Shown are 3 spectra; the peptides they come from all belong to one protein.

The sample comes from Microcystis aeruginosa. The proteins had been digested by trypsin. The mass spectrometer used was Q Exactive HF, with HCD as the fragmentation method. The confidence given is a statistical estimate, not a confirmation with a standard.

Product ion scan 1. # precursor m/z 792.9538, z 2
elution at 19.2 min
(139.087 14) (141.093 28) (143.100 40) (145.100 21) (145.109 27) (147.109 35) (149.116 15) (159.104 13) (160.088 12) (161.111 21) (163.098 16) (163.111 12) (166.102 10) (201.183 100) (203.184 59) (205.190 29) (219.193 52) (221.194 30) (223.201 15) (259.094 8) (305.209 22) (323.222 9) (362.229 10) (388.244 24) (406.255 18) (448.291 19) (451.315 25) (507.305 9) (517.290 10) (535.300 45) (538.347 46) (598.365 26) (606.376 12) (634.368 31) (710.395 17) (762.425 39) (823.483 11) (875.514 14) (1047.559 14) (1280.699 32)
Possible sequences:
- (itraq8)-TEVQLGDSK(itraq8) | high, 99%
Peak assignments:
451.32	y1
538.35	y2
710.40	y4
823.48	y5
406.26	b1
535.30	b2
634.37	b3
762.43	b4
875.51	b5
1047.56	b7
517.29	b2-18
507.31	a2
606.38	a3
305.21	cleaved tag

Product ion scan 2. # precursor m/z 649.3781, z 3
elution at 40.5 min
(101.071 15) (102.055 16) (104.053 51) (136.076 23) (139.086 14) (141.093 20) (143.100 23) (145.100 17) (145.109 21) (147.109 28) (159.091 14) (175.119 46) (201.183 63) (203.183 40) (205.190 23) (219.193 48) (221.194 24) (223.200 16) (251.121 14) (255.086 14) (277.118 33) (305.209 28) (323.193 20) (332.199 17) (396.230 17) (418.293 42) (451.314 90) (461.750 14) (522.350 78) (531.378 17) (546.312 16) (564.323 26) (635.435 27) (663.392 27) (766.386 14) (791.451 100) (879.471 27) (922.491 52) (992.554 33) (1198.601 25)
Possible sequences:
- (itraq8)-TGTVQMFELLAK(itraq8) | high, 99%
Peak assignments:
451.31	y1
522.35	y2
635.44	y3
564.32	b3
663.39	b4
791.45	b5
922.49	b6
1198.60	b8
546.31	b3-18
101.07	immonium Q
102.06	immonium E
104.05	immonium M
305.21	cleaved tag

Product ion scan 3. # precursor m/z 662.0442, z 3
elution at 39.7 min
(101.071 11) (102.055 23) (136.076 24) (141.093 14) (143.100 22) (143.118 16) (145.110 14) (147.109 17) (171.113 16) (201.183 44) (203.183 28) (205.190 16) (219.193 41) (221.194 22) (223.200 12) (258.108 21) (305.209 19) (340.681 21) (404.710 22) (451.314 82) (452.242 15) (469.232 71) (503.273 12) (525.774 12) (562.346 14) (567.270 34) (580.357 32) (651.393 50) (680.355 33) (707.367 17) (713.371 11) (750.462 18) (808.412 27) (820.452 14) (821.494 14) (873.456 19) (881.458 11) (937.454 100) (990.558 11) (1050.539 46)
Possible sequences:
- (itraq8)-M(ox)DLQELLAVAEK(itraq8) | high, 99%
Peak assignments:
451.31	y1
580.36	y2
651.39	y3
750.46	y4
821.49	y5
452.24	b1
567.27	b2
680.36	b3
808.41	b4
937.45	b5
1050.54	b6
562.35	y2-18
503.27	b2-64
873.46	b5-64
143.12	int AV-28
171.11	int AV
258.11	int QE
101.07	immonium Q
102.06	immonium E
305.21	cleaved tag

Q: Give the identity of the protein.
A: Bidirectional hydrogenase diaphorase subunit (hoxF, B0JFG9).

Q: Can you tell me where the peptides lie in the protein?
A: MDLQELLAVAEK (1-12), TEVQLGDSK (101-109), TGTVQMFELLAK (463-474).

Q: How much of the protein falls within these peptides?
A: The peptides cover 33 of the 535 residues, i.e. 6%.